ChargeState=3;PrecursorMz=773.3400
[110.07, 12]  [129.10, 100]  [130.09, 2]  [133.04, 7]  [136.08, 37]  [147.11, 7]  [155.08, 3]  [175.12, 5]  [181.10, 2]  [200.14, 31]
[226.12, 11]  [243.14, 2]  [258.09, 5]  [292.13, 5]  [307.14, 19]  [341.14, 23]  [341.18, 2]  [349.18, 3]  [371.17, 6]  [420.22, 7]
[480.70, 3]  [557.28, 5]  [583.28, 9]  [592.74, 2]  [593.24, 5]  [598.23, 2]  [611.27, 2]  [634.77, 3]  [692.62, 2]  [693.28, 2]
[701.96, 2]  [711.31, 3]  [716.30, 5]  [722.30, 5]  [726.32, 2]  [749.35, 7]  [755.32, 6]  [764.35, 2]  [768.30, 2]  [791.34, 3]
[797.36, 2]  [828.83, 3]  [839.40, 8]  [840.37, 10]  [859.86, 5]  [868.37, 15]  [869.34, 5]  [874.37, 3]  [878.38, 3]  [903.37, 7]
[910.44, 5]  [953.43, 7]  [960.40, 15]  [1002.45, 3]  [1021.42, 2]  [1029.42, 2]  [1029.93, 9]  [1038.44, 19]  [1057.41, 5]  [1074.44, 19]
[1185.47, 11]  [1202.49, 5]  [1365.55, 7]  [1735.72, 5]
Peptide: (carb)-AKPGADPC(cam)LYQNGGC(cam)EHIC(cam)K [near certain]
Calculated mass: 2317.0038 Da
Error: -2.4 ppm
Species: Homo sapiens
Observed mass: 2316.998 Da
Residues whose order the peaks leave open: A1-K2, P3-D6, P7-C8, G14-E16
Assigned peaks: 110.07 -> H immonium; 129.10 -> y1-H2O; 130.09 -> y1-NH3; 133.04 -> C(cam) immonium; 136.08 -> Y immonium; 147.11 -> y1; 155.08 -> internal PG; 226.12 -> b2-NH3; 243.14 -> b2; 258.09 -> internal PC(cam); 292.13 -> internal YQ; 307.14 -> y2; 341.14 -> internal PGAD; 371.17 -> internal PC(cam)L; 420.22 -> y3; 480.70 -> y8^2; 557.28 -> y4; 583.28 -> b6; 592.74 -> y10-H2O^2; 593.24 -> y10-NH3^2; 598.23 -> internal PGADPC(cam); 692.62 -> y18^3; 840.37 -> b8; 859.86 -> y14-NH3^2; 868.37 -> y14^2; 903.37 -> y7; 953.43 -> b9; 960.40 -> y8; 1029.42 -> y18-H2O^2; 1029.93 -> y18-NH3^2; 1038.44 -> y18^2; 1057.41 -> y9-NH3; 1074.44 -> y9; 1185.47 -> y10-NH3; 1202.49 -> y10; 1365.55 -> y11; 1735.72 -> y14

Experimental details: The sample under study is from Homo sapiens. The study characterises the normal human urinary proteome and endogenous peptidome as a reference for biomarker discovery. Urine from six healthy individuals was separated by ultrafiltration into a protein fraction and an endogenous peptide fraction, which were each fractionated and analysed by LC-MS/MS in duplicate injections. Recorded for this sample: material: urine; clinical group: healthy; extract: protein fraction (ultrafiltration retentate, digested); fraction: fraction 6; method: LC-MS/MS, Q Exactive. Fragmentation used: HCD.